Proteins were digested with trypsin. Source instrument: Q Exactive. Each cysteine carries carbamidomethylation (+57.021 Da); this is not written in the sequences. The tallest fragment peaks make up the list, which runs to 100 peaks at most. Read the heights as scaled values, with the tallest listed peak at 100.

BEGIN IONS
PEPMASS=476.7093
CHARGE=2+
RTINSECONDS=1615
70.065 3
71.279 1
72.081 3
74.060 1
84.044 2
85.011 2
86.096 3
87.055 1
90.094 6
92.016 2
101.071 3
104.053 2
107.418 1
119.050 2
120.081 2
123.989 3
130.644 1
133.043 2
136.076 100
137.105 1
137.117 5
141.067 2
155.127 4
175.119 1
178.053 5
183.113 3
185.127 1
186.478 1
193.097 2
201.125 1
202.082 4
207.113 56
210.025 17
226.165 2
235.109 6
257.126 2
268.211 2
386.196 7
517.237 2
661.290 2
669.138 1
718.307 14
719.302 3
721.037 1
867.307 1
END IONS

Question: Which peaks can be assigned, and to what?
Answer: 136.076 = Y immonium, 207.113 = a2, 718.307 = y7, 386.196 = y3, 235.109 = b2, 137.117 = y1-H2O, 202.082 = internal GGS, 155.127 = y1, 104.053 = M immonium, 226.165 = y2, 517.237 = y4, 133.043 = C(cam) immonium, 661.290 = y6

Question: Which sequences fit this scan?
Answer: AYGGSMCAK(+8.01) 99%